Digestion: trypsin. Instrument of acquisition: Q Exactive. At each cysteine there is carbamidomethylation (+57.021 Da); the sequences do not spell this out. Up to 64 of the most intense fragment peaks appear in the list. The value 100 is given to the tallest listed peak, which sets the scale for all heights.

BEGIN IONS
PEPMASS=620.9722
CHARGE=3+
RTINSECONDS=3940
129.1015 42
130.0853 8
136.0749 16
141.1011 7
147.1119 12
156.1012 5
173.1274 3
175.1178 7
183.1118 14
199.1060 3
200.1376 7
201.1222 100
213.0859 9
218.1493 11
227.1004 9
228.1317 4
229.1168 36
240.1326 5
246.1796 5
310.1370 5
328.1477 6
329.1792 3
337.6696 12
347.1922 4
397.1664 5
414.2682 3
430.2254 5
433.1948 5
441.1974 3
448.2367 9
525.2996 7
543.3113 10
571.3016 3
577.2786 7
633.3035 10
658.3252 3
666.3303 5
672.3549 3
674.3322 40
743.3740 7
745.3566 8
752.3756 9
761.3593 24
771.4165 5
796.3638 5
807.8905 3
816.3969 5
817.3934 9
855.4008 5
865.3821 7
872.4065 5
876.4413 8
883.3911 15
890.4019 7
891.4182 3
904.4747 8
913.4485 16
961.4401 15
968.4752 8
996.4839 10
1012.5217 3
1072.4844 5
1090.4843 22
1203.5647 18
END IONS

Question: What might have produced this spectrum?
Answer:
  DLETAKLEAESPETEAK [99%]

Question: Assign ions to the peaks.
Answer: 147.1119 (y1 +K); 218.1493 (y2 +A); 347.1922 (y3 +E); 448.2367 (y4 +T); 577.2786 (y5 +E); 674.3322 (y6 +P); 337.6696 (y6++); 761.3593 (y7 +S); 890.4019 (y8 +E); 961.4401 (y9 +A); 1090.4843 (y10 +E); 1203.5647 (y11 +L); 666.3303 (y12++ +K); 752.3756 (y14++ +TA); 229.1168 (b2 +DL); 771.4165 (b7); 129.1015 (y1-H2O); 130.0853 (y1-NH3); 200.1376 (y2-H2O); 329.1792 (y3-H2O); 430.2254 (y4-H2O); 743.3740 (y14-H2O++); 807.8905 (y15-H2O++); 441.1974 (b4-H2O); 201.1222 (a2); 199.1060 (PE-CO internal); 227.1004 (PE internal); 310.1370 (PET-H2O internal); 328.1477 (PET internal); 414.2682 (TAKL internal)

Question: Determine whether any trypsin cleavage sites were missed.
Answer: Cleavage did not occur after K6; the total is 1.